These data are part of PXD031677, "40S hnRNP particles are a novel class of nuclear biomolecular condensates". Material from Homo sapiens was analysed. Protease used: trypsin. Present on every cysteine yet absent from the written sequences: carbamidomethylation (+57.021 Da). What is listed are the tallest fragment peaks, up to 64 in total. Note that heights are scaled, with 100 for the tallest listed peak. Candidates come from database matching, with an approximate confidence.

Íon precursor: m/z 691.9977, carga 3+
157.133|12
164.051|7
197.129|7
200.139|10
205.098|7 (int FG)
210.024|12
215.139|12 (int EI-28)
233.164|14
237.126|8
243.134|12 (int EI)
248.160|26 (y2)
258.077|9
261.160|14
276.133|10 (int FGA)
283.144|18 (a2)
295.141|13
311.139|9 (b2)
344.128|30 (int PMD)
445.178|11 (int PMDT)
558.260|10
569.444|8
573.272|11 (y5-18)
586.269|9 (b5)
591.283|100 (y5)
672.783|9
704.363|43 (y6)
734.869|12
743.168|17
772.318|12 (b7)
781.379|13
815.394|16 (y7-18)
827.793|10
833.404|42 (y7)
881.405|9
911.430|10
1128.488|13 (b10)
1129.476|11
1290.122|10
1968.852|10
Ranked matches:
#1 YFGAFGEIENIELPMDTK [0.90]
Mods: none
Elemental formula: C95H140N20O30S
Precursor mass error: -2.5 ppm
Explained intensity: 62%
Bond coverage: 8 of 17
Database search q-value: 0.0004
Residues the ladder does not order: Y1-F2, G3-F5, G6-E7, I8-N10, P14-D16, T17-K18